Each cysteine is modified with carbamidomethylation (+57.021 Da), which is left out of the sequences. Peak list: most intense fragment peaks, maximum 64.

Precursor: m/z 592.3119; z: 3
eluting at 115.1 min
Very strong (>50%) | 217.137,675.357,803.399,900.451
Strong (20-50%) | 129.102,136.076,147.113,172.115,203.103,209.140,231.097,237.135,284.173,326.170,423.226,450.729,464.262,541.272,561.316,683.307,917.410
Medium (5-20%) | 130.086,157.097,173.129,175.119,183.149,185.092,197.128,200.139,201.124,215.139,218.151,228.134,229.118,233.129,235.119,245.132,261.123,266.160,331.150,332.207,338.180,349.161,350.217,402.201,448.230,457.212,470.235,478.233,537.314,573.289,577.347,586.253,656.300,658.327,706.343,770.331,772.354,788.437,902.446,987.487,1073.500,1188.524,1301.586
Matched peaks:
y1: 147.113
y2: 218.151
y4: 478.233
y6: 706.343
y7: 803.399
y7^2: 402.201
y8: 900.451
y8^2: 450.729
y9: 987.487
b3: 349.161
b4: 448.230
b5: 561.316
b6: 675.357
b6^2: 338.180
b7: 788.437
y1-H2O: 129.102
y1-NH3: 130.086
y2-H2O: 200.139
y2-NH3: 201.124
b3-H2O: 331.150
b6-NH3: 658.327
internal PLD: 326.170
internal HVL: 350.217
internal PPLD: 423.226
internal PLDM: 457.212
internal HVLN: 464.262
internal PLDME: 586.253
internal PPLDME: 683.307
First choice: NPHVLNISPPLDMEAK
Reliability: 99%
Alternative assignments: n/a
Mods: none
Molecular formula: C78H127N21O24S
Theoretical neutral mass: 1773.9084 Da
Precursor error: +3.1 ppm
Protein: Hydroxysteroid dehydrogenase-like protein 2 (dhs-18, Q18639)
Protein positions: 148-163
Protein's organism: Caenorhabditis elegans
Measured neutral mass: 1773.914 Da
Order not shown by the fragments: N1-H3, L11-D12, M13-E14
Probably co-isolated: MLTELDGVFNDAGEHK (3+), giving b2 245.132, y2 284.173, y4 470.235, y5 541.272, y6 656.300, y8 917.410, y10 1073.500, y11 1188.524

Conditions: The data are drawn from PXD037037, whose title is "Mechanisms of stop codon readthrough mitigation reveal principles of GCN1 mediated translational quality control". The study's record names Caenorhabditis elegans and Homo sapiens. Digestion: trypsin. MS/MS on Q Exactive HF, fragmentation by HCD.